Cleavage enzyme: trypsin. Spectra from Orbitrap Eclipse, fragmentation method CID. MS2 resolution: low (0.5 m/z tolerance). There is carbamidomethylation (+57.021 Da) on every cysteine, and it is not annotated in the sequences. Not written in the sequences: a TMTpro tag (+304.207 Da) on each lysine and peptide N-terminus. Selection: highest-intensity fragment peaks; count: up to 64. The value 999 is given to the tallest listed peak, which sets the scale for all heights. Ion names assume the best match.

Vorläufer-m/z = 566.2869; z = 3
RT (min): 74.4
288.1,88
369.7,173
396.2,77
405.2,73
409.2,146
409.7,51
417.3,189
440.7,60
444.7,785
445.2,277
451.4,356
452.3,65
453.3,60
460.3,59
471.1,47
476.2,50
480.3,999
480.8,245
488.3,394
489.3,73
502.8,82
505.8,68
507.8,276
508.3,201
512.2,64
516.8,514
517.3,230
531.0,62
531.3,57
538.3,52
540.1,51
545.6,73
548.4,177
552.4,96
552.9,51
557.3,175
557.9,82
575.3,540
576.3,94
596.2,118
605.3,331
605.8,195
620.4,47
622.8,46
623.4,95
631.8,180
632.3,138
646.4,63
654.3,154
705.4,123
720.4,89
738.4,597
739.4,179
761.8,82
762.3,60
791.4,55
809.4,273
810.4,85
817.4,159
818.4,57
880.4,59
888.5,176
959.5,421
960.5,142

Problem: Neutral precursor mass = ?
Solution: Result 1695.839 Da; calc: (m/z − 1.00728) × 3.

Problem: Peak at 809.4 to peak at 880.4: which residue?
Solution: For a gap of 71.0, the match is alanine (A), with residue mass 71.0.

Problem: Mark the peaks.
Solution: 417.3 y(3) +ELR | 488.3 y(4) +A | 575.3 y(5) +S | 738.4 y(6) +Y | 369.7 y(6)^2+ | 809.4 y(7) +A | 405.2 y(7)^2+ | 880.4 y(8) +A | 440.7 y(8)^2+ | 654.3 b(3) +SFD | 817.4 b(4) +Y | 888.5 b(5) +A | 959.5 b(6) +A | 480.3 b(6)^2+ | 605.3 b(8)^2+ +YS | 705.4 b(10)^2+ +AE | 761.8 b(11)^2+ +L | 557.3 y(5)-H2O | 720.4 y(6)-H2O | 791.4 y(7)-H2O | 396.2 y(7)-H2O^2+ | 552.9 b(7)-H2O^2+ | 631.8 b(9)-H2O^2+ | 288.1 y(2) or y(5)^2+ | 489.3 y(4) iso1 | 576.3 y(5) iso1 | 739.4 y(6) iso1 | 810.4 y(7) iso1 | 818.4 b(4) iso1 | 960.5 b(6) iso1

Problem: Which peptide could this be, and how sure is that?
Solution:
1. SFDYAAYSAELR (very high, 99%)

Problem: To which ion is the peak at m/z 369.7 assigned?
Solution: For m/z 369.7, the assignment is y(6)^2+: the last 6 residues (YSAELR), charge 2+.

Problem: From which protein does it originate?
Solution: Maltokinase (KY5_5577c, A0A291QGM6), residues 395 to 406.

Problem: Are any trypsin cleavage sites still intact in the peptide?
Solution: Count: 0.

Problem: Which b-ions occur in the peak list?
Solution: b3, b4, b5, b6, b8, b10 and b11.